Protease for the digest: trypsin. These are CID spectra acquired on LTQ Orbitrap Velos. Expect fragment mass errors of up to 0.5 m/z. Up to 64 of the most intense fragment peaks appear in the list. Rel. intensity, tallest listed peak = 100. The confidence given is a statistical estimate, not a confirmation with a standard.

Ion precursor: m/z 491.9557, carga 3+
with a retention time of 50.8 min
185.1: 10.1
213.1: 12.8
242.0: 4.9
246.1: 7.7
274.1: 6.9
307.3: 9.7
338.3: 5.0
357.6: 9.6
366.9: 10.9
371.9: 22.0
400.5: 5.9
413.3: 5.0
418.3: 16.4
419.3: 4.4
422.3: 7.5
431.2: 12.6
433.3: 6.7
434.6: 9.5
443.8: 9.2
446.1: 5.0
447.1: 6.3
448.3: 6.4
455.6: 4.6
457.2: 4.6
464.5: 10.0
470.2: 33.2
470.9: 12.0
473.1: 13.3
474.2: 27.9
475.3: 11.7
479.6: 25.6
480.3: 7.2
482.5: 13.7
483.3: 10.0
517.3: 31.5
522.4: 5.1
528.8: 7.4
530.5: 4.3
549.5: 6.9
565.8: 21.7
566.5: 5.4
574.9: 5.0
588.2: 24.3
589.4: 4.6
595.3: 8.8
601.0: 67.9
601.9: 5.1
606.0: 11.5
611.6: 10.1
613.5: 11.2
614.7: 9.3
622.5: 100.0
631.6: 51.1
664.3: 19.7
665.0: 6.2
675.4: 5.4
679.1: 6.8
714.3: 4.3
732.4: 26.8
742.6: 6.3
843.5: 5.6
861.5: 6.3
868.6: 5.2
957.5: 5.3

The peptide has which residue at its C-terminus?
Lysine (K).

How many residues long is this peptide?
The peptide has 15 residues.

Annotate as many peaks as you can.
185.1: a2, 213.1: b2, 246.1: y2, 338.3: y7++, 366.9: y8++, 371.9: b7++, 413.3: b4, 418.3: y4, 419.3: y4 M+1, 431.2: y9++, 443.8: b9++, 470.2: b10-H2O++, 517.3: y5, 528.8: b11++, 565.8: y12-H2O++, 574.9: y12++, 588.2: y6, 595.3: b6-H2O, 606.0: b13-H2O++, 622.5: y13-H2O++, 631.6: y13++, 664.3: b14++, 675.4: y7, 732.4: y8, 843.5: y9-H2O, 861.5: y9, 957.5: b10

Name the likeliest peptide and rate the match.
* VLLSSIEGSAVTAVK (0.99)